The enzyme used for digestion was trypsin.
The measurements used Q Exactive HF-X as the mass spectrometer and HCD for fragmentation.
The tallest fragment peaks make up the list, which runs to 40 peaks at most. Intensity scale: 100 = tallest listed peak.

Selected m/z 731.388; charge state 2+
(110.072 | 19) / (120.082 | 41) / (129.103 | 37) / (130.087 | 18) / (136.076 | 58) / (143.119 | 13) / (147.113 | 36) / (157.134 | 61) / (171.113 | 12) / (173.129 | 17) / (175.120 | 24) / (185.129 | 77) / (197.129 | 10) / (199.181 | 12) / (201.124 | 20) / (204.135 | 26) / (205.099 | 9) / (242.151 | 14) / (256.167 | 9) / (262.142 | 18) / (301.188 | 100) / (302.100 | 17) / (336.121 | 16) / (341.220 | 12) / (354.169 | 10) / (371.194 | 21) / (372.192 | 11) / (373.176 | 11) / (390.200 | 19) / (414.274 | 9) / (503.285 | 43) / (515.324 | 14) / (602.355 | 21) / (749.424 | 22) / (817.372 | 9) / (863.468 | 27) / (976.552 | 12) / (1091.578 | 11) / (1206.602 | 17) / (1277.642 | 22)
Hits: {"LAADDLNFVLQDK": "99%"}
Chemical formula: C65H104N16O22
Theoretical neutral mass: 1460.7511 Da
Matched intensity: 60%
Bond coverage: 11 of 12
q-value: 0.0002
Measured neutral mass: 1460.761 Da
Residues the ladder does not order: L1-A2
Annotated peaks: 185.129 [b2], 157.134 [a2], 503.285 [y4], 120.082 [Imm-F], 129.103 [y1-H2O], 147.113 [y1], 863.468 [y7], 1277.642 [y11], 749.424 [y6], 602.355 [y5], 371.194 [b4], 390.200 [y3], 130.087 [y1-NH3], 262.142 [y2], 1206.602 [y10], 302.100 [int(ADD)], 242.151 [int(LQ)], 976.552 [y8], 341.220 [int(VLQ)], 1091.578 [y9], 373.176 [y3-NH3], 372.192 [y3-H2O], 256.167 [b3]